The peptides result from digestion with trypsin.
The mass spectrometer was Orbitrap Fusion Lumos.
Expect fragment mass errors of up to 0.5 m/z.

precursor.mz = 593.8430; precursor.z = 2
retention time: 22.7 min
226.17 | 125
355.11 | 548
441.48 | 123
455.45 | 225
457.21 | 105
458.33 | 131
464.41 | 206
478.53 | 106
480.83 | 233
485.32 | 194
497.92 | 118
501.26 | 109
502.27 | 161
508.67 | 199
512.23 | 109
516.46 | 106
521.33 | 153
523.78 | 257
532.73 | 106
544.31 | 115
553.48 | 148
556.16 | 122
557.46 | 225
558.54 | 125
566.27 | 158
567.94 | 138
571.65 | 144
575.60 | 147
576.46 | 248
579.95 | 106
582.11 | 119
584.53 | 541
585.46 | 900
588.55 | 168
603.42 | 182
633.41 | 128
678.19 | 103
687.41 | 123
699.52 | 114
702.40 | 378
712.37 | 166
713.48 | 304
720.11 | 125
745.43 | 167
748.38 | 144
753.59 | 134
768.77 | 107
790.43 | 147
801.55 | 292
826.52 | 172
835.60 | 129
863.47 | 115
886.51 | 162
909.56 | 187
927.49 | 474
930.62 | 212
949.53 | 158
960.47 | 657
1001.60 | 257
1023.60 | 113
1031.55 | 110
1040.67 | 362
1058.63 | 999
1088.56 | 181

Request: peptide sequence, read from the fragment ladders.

Precursor m/z 593.8430, charge 2+, neutral mass 1185.671 Da.

We read the y series from the C-terminus, starting from water plus a proton (19.018):
y? 603.42: +584.40 = an unresolved gap
y? 702.40: +98.98 = V
y? 801.55: +99.15 = V
y? 930.62: +129.07 = E
y? 1001.60: +70.98 = A
y? 1058.63: +57.03 = G
Last y -> MH+ (whole peptide): 128.05 = K/Q

b series (read from the N-terminus; start 1.007, a proton):
b? 485.32: +484.31 = an unresolved gap
b? 712.37: +227.05 = a gap that fits A + R, or K/Q + V, or L/I + N (order open)
b? 826.52: +114.15 = N
b? 927.49: +100.97 = T
b? 1040.67: +113.18 = L/I
Taking water and the last b ion from MH+ leaves 128.00 = K/Q

Between the cleavages of b 712.37 and y 603.42, by the precursor mass: 128.10 = K/Q

Answer: the peptide is KGAEVVQNTIK, with calculated mass 1185.672 Da. The steps do not tell L from I or K from Q, so the letters chosen there are not shown by the ladders.

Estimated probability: 99%
Ion assignments: 458.33 [y4-NH3], 485.32 [b5], 603.42 [y5], 702.40 [y6], 712.37 [b7], 801.55 [y7], 826.52 [b8], 909.56 [b9-H2O], 927.49 [b9], 930.62 [y8], 1001.60 [y9], 1023.60 [b10-NH3], 1040.67 [b10], 1058.63 [y10]